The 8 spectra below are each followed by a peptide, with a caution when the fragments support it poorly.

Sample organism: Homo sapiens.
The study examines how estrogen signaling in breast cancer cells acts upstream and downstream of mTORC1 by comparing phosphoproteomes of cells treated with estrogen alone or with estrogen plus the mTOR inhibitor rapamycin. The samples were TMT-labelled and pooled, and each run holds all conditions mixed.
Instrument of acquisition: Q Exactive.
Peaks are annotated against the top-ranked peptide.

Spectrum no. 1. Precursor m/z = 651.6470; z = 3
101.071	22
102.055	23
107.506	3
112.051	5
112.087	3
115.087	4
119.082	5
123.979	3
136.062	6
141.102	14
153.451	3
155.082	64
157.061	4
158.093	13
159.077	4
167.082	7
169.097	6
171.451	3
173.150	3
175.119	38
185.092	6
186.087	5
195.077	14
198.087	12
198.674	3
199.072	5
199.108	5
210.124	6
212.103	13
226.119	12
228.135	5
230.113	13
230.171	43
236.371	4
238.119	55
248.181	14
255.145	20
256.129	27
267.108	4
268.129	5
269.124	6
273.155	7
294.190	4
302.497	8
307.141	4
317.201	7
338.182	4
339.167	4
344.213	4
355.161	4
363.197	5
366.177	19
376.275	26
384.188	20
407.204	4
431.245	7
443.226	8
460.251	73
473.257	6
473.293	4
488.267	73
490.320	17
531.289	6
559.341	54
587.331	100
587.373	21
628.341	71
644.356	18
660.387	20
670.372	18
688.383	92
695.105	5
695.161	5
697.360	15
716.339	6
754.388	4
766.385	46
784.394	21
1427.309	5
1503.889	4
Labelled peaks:
  175.119 y1+ +R
  363.197 y3+ +ST
  460.251 y4+ +P
  531.289 y5+ +A
  628.341 y6+ +P
  317.201 b1+ +(tmt)-S
  431.245 b2+ +N
  488.267 b3+ +G
  587.331 b4+ +V
  688.383 b5+ +T
  158.093 y1-NH3+
  443.226 y4-NH3+
  697.360 y7-H3PO4+
  784.394 y8-H3PO4+
  670.372 b5-H2O+
  559.341 a4+
  660.387 a5+
  141.102 PA-CO internal
  155.082 PG internal
  159.077 GT internal
  167.082 PS-H2O internal
  169.097 PA internal
  185.092 PS internal
  199.108 TP internal
  212.103 TQ-H2O internal
  230.113 TQ internal
  238.119 TPG-H2O internal
  256.129 TPG internal
  384.188 PGTQ internal
  101.071 Q immonium
  112.087 R-NH3 immonium
  230.171 tag ion
Suggested sequence: (tmt)-SNGVTPGTQSS(ph)PAPSTR
P(correct): 95%
Mods: a TMT 6/10/11-plex tag on the N-terminus and phosphorylation on S11; Precursor mass error: -0.6 ppm; Intensity explained: 69%; Bond coverage: 10 of 16; From protein: Synaptotagmin-like protein 5 (SYTL5, Q8TDW5); Protein's organism: Homo sapiens; Stretches of unproven order: P6-S11, S15-T16

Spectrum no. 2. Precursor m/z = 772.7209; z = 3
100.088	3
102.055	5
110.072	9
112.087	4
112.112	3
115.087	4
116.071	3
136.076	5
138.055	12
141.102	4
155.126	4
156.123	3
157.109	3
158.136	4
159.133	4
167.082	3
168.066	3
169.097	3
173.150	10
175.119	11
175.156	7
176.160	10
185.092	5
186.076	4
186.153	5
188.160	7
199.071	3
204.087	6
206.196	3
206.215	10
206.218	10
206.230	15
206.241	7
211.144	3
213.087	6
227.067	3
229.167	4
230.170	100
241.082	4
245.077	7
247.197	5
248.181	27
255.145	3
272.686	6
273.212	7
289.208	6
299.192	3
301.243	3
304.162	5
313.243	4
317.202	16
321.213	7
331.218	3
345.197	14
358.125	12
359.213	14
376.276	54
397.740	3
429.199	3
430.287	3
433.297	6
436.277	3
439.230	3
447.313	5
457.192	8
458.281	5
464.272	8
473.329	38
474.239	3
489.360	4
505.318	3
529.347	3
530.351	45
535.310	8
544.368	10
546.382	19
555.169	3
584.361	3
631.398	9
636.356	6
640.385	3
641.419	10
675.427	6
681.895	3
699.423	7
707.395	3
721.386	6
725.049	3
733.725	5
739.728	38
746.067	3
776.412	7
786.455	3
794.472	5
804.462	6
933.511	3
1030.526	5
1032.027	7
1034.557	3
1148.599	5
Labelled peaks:
  376.276 y1+ +K(tmt)
  489.360 y2+ +L
  546.382 y3+ +G
  675.427 y4+ +E
  804.462 y5+ +E
  933.511 y6+ +E
  1034.557 y7+ +T
  1148.599 y8+ +N
  721.386 y10++ +HR
  317.202 b1+ +(tmt)-S
  464.272 b2+ +F
  535.310 b3+ +A
  636.356 b4+ +T
  707.395 b5+ +A
  786.455 y5-H2O+
  776.412 b6-H3PO4+
  289.208 a1+
  436.277 a2+
  739.728 p-H3PO4+++
  429.199 EEGL internal
  102.055 E immonium
  110.072 H immonium
  112.087 R-NH3 immonium
  230.170 tag ion
Suggested sequence: (tmt)-SFATAS(ph)HRNTEEEGLK(tmt) via the M+1 peak
P(correct): 95%
Mods: a TMT 6/10/11-plex tag on the N-terminus, phosphorylation on S6 and a TMT 6/10/11-plex tag on K16; Intensity explained: 39%; Bond coverage: 14 of 15; From protein: Bcl-2-associated transcription factor 1 (BCLAF1, Q9NYF8); Protein's organism: Homo sapiens; Stretches of unproven order: H7-R8

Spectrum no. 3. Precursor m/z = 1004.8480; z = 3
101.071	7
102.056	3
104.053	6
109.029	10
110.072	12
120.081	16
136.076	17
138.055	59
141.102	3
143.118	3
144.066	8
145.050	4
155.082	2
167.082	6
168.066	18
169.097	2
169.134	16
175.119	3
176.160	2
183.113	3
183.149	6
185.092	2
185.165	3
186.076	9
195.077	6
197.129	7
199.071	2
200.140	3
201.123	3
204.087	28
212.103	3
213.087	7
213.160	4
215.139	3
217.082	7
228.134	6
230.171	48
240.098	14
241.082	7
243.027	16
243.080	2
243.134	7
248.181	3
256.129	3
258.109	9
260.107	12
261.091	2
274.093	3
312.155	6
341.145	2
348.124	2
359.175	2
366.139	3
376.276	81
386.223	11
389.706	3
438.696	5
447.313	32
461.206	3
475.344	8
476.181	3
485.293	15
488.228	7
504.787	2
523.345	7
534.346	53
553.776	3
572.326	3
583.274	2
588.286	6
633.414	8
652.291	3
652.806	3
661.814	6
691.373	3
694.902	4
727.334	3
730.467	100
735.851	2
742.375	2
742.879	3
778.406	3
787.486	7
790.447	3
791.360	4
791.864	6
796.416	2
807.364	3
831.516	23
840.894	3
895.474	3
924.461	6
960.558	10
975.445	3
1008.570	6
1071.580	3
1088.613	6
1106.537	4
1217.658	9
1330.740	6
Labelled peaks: no assignments
Suggested sequence: unidentified

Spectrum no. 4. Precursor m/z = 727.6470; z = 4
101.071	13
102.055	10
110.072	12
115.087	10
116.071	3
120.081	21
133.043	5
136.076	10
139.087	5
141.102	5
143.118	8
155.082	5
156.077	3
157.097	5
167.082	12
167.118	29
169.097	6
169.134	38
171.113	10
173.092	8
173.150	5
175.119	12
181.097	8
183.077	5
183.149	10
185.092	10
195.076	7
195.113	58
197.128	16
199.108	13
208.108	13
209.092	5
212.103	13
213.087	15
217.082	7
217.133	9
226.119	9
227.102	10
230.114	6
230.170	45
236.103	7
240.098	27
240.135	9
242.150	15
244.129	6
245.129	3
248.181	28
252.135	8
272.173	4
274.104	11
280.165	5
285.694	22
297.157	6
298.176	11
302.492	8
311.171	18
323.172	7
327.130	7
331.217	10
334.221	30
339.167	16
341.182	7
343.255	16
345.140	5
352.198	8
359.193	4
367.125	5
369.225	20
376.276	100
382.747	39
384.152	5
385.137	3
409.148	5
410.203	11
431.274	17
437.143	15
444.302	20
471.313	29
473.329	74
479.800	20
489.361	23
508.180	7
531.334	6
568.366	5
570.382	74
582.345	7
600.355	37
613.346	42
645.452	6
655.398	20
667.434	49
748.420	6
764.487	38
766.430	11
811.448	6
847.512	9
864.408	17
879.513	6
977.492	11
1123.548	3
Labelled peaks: no assignments
Suggested sequence: unassigned

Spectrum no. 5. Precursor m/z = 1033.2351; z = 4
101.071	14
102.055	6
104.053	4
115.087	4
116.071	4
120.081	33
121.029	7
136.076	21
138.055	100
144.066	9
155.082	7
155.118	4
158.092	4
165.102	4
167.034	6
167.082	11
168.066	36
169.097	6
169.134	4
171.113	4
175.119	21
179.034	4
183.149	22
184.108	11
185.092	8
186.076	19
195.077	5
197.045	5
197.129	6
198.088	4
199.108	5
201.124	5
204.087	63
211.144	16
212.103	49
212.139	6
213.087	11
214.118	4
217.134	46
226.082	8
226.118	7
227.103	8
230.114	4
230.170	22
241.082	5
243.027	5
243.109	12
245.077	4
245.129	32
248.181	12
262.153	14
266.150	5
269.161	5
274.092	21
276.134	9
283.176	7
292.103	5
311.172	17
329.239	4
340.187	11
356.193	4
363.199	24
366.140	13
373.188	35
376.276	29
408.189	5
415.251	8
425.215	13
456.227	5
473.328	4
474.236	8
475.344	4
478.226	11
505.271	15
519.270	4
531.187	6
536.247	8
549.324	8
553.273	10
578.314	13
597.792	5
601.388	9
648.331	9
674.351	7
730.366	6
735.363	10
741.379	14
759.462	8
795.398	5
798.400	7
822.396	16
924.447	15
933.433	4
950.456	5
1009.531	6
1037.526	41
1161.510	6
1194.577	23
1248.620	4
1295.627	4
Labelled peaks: no assignments
Suggested sequence: unassigned

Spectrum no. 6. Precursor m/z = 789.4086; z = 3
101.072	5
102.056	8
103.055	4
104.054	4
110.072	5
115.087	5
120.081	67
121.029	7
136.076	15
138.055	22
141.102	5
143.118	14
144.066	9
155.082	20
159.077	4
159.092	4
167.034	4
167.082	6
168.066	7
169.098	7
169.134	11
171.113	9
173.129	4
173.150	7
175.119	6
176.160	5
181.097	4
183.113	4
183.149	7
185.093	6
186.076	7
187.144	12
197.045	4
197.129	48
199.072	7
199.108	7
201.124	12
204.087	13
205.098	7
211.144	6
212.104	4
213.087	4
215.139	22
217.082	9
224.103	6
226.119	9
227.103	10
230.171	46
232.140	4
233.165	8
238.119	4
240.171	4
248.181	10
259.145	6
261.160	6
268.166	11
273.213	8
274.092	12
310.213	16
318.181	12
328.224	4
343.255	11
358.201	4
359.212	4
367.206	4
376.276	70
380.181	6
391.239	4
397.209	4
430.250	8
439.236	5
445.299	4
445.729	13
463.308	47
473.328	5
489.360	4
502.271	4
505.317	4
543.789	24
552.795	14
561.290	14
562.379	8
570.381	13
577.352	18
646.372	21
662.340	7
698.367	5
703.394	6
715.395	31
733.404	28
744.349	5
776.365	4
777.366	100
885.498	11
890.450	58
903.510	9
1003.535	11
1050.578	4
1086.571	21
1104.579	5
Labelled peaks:
  376.276 y1+ +K(tmt)
  463.308 y2+ +S
  577.352 y3+ +N
  744.349 y4+ +S(ph)
  359.212 b1+ +(tmt)-E
  430.250 b2+ +A
  561.290 b3+ +M
  662.340 b4+ +T
  777.366 b5+ +D
  890.450 b6+ +I
  1003.535 b7+ +I
  1104.579 b8+ +T
  445.299 y2-H2O+
  646.372 y4-H3PO4+
  733.404 y5-H3PO4+
  367.206 y5-H3PO4++
  903.510 y7-H3PO4+
  1050.578 y8-H3PO4+
  1086.571 b8-H2O+
  143.118 GL-CO internal
  171.113 GL internal
  173.129 LS-CO internal
  183.113 LS-H2O internal
  187.144 IT-CO internal
  197.129 IT-H2O internal
  199.072 TD-H2O internal
  201.124 LS internal
  205.098 FG internal
  215.139 IT internal
  217.082 TD internal
  233.165 LF-CO internal
  261.160 LF internal
  310.213 IIT-H2O internal
  318.181 LFG internal
  328.224 IIT internal
  102.056 E immonium
  104.054 M immonium
  120.081 F immonium
  230.171 tag ion
Suggested sequence: (tmt)-EAMTDIITLFGLSS(ph)NSK(tmt) via the M+1 peak
P(correct): 98%
Mods: a TMT 6/10/11-plex tag on the N-terminus, phosphorylation on S14 and a TMT 6/10/11-plex tag on K17; Intensity explained: 61%; Bond coverage: 12 of 16; From protein: Carnitine O-palmitoyltransferase 1, liver isoform (CPT1A, P50416); Protein's organism: Homo sapiens; Stretches of unproven order: L9-S13

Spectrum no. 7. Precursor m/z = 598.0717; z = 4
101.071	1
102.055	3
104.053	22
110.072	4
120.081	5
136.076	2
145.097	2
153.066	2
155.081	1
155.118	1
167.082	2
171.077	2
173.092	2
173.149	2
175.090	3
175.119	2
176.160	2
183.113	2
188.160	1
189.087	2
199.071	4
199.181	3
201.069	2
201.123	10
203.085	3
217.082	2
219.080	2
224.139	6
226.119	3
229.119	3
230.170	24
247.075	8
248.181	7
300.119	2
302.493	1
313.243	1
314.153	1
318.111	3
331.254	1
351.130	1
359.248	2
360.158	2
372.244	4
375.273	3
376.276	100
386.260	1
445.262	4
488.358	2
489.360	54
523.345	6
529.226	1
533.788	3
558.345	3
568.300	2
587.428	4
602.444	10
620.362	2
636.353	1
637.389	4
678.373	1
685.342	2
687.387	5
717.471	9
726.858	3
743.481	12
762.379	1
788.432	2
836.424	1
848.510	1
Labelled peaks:
  376.276 y1+ +K(tmt)
  489.360 y2+ +L
  602.444 y3+ +L
  717.471 y4+ +D
  848.510 y5+ +M
  587.428 b1+ +(tmt)-K(tmt)
  533.788 b5++
  685.342 b8++ +STD
  743.481 b3-H3PO4+
  372.244 b3-H3PO4++
  636.353 b8-H3PO4++
  726.858 b9-H2O++
  762.379 b10-H2O++
  145.097 TA-CO internal
  155.081 TA-H2O internal
  171.077 ST-H2O internal
  173.092 TA internal
  175.090 AM-CO internal
  189.087 ST internal
  199.071 TD-H2O internal
  201.123 DL-CO internal
  203.085 AM internal
  217.082 TD internal
  219.080 MD-CO internal
  226.119 PQ internal
  229.119 DL internal
  247.075 MD internal
  318.111 AMD internal
  360.158 MDL internal
  529.226 PQSTD internal
  101.071 Q immonium
  104.053 M immonium
  230.170 tag ion
Suggested sequence: (tmt)-K(tmt)SS(ph)PQSTDTAMDLLK(tmt)
P(correct): 85%
Alternatives: (tmt)-K(tmt)S(ph)SPQSTDTAMDLLK(tmt) 15%
These differ only in where the modification sits.
Mods: a TMT 6/10/11-plex tag on the N-terminus, a TMT 6/10/11-plex tag on K1, phosphorylation on S3 and a TMT 6/10/11-plex tag on K15; Precursor mass error: -0.1 ppm; Intensity explained: 77%; Bond coverage: 8 of 14; From protein: HMG domain-containing protein 4 (HMGXB4, Q9UGU5); Protein's organism: Homo sapiens; Stretches of unproven order: S2-Q5, S6-D8, T9-A10

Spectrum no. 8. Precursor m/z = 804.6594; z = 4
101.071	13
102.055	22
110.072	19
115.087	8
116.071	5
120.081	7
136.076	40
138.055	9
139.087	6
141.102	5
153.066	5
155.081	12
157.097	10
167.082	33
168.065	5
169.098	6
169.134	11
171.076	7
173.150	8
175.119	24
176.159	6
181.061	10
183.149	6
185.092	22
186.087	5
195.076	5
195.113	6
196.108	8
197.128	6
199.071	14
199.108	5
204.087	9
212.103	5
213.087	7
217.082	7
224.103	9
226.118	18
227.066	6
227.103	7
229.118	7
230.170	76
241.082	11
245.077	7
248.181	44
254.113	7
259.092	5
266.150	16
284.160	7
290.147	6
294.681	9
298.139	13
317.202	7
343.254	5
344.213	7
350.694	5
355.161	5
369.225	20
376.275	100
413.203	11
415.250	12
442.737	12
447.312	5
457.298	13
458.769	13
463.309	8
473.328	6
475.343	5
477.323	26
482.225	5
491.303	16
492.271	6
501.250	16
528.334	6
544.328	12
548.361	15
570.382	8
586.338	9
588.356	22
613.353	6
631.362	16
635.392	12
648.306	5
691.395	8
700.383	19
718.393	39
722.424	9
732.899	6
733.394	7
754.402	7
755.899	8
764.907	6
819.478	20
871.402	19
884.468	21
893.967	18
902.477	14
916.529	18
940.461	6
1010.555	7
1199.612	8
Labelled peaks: no assignments
Suggested sequence: no confident match